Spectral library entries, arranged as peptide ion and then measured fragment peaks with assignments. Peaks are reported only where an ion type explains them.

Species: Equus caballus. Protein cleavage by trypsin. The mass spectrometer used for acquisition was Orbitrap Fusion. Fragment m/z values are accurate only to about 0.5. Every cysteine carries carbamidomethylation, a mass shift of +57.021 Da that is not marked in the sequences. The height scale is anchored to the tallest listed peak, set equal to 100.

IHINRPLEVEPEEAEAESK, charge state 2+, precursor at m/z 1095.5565
634.3:27% y6 or b5
814.5:19% b14 2+
879.1:24% b15 2+
970.6:45% y17 2+
973.5:26% b8
989.4:73% y9
990.5:20% y9 13C
1022.6:44% b18 2+
1072.5:29% b9
1086.7:37% precursor-H2O 2+
1201.6:100% b10
1202.6:45% b10 13C
1217.5:20% y11
1427.6:30% b12
1428.5:14% b12 13C
1556.7:31% y14
1557.7:24% y14 13C
1756.8:22% b15
P(correct): 0.99